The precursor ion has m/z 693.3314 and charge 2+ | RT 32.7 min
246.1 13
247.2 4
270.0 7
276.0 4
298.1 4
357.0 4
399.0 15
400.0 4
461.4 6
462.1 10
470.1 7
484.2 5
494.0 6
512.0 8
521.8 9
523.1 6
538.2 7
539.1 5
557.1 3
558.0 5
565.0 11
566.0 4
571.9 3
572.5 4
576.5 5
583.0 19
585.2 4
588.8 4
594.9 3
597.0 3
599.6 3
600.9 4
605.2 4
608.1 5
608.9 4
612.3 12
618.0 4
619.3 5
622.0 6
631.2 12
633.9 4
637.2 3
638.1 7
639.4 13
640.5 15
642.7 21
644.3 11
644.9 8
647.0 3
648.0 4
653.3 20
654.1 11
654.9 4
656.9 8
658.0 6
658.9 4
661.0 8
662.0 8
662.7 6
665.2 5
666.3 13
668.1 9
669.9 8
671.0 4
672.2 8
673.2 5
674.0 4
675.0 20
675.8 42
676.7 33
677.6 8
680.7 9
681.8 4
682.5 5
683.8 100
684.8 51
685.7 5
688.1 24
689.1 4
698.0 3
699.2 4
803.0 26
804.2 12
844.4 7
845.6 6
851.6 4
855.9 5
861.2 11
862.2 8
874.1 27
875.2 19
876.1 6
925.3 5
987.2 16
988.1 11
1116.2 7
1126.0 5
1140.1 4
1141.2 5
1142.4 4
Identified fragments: y2+ = 246.1 | y4+ = 462.1 | y6+ = 688.1 | y7+ = 803.0 | y8+ = 874.1 | y9+ = 987.2 | y10+ = 1116.2 | y12++ = 642.7 | b3+ = 270.0 | b4+ = 399.0 | b5+ = 512.0 | b6+ = 583.0 | b7+ = 698.0 | b6-H2O+ = 565.0 | b4+ iso1 = 400.0 | b6-H2O+ iso1 = 566.0 | y6+ iso1 = 689.1 | y7+ iso1 = 804.2 | y8+ iso1 = 875.2 | y9+ iso1 = 988.1
Peptide: TPAELADPETDAR
Conf.: confident
Close rivals: none
Mods: none | Formula: C57H92N16O24 | Calculated mass: 1384.6470 Da | Error: +0.9 ppm | Matched intensity: 27% | Bond coverage: 8 of 12

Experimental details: Enzyme: trypsin. Spectra were acquired by CID fragmentation. MS2 resolution: low (0.5 m/z tolerance).